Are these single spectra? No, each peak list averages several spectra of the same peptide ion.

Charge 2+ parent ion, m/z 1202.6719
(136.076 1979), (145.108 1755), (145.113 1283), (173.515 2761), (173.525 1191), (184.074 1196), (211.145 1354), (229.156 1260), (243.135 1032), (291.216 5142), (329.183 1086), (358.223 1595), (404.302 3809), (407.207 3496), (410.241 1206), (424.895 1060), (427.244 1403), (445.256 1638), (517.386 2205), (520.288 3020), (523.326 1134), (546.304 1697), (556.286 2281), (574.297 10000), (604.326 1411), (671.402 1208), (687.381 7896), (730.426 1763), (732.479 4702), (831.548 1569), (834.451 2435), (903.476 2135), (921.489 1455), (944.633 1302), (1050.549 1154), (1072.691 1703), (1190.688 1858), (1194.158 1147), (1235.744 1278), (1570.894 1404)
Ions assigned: 291.216 is y1 +K(+144.10); 404.302 is y2 +L; 517.386 is y3 +L; 732.479 is y5 +SQ; 831.548 is y6 +V; 944.633 is y7 +L; 1072.691 is y9 +GA; 1235.744 is y10 +Y; 1570.894 is y13 +SFT; 358.223 is b2 +(+144.10)-VN; 445.256 is b3 +S; 574.297 is b4 +E; 687.381 is b5 +L; 834.451 is b6 +F; 921.489 is b7 +S; 427.244 is b3-H2O; 556.286 is b4-H2O; 903.476 is b7-H2O; 1050.549 is b8-H2O; 546.304 is a4; 1194.158 is p-NH3²⁺; 243.135 is EL internal; 329.183 is SQL internal; 136.076 is imm(Y); 145.108 is tag ion
Top hit: (+144.10)-VNSELFSFTYGALVSQLLK(+144.10) (very strong)
Calculated monoisotopic mass: 2403.3293 Da | Share of listed intensity explained: 72% | Backbone bonds with an ion: 14 of 18 | Order taken from the database: V1-N2, F8-T9, G11-A12, S15-Q16

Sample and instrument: The sample analysed here came from Plasmodium falciparum. Fragmentation by HCD.